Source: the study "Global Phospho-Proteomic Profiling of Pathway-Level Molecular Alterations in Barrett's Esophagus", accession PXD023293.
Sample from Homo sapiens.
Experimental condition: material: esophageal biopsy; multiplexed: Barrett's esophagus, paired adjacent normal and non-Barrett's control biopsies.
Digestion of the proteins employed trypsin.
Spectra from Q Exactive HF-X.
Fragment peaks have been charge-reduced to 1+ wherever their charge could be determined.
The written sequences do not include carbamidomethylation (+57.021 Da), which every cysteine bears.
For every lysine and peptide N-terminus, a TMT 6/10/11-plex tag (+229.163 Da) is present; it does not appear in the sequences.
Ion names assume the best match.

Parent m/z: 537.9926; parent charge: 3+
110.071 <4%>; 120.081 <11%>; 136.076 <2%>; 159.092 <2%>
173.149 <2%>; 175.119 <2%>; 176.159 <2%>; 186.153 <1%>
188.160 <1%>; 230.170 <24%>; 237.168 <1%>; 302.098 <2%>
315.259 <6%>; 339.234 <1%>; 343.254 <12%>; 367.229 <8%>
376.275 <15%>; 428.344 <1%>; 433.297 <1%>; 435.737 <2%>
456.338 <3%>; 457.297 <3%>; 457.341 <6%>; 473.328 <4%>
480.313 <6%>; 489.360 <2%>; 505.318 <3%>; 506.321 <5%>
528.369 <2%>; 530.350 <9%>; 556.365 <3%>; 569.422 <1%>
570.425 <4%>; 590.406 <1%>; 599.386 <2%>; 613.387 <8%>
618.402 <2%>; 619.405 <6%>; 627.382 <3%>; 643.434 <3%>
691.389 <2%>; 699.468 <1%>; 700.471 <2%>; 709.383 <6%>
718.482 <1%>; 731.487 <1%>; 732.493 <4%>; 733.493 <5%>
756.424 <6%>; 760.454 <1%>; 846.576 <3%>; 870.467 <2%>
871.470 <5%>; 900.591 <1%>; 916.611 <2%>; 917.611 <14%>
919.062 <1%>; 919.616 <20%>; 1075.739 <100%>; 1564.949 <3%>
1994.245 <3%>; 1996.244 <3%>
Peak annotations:
* 376.275 = y1
* 473.328 = y2
* 237.168 = y2++
* 530.350 = y3
* 643.434 = y4
* 367.229 = b1
* 480.313 = b2
* 627.382 = b3
* 756.424 = b4
* 870.467 = b5
* 435.737 = b5++
* 339.234 = a1
* 599.386 = a3
* 110.071 = Imm-H
* 120.081 = Imm-F
* 230.170 = tag ion
Best match: HIFENVIGPK
Est. probability: 0.99
Lower-ranked matches: none
Modified residues: only the fixed ones; Formula: C70[13C]8H124N16[15N]2O18; Precursor error: +0.6 ppm; Matched intensity: 28%; Bond coverage: 9 of 9; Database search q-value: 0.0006; Species: Homo sapiens; Precursor neutral mass: 1610.956 Da; Order not fixed by the main ion series: none